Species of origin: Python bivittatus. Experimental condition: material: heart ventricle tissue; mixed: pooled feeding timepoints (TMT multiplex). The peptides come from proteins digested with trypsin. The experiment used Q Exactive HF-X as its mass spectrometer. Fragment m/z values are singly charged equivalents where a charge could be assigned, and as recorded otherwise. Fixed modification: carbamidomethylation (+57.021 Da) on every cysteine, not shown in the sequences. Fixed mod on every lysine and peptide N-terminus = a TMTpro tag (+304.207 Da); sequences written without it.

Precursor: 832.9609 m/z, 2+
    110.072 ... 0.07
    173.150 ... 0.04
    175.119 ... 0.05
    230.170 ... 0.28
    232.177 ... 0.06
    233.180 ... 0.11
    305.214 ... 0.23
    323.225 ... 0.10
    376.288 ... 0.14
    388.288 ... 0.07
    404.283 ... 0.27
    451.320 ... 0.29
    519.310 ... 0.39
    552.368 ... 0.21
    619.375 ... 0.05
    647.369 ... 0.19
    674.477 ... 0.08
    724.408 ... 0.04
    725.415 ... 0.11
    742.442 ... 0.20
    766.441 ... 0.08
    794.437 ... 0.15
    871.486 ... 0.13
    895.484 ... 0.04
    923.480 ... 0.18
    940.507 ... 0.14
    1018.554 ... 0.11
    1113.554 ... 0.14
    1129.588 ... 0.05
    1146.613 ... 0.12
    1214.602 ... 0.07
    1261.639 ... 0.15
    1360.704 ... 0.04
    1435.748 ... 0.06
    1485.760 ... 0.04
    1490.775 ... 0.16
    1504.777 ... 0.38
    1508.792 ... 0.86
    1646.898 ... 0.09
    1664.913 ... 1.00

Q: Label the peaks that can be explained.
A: cleaved tag (305.214); a1 (376.288); b1 (404.283); y1 (451.320); b2 (519.310); y2 (552.368); a3 (619.375); b3 (647.369); y3-NH3 (725.415); y3 (742.442); a4 (766.441); b4 (794.437); y4 (871.486); a5 (895.484); b5 (923.480); y5 (1018.554); b6 (1113.554); y6-NH3 (1129.588); y6 (1146.613); b7 (1214.602); y7 (1261.639); precursor (1664.913)

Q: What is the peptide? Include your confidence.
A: VDQFEW[Trp->Kynurenin]TK
ID confidence: highly likely, 90%
Alternative assignments: -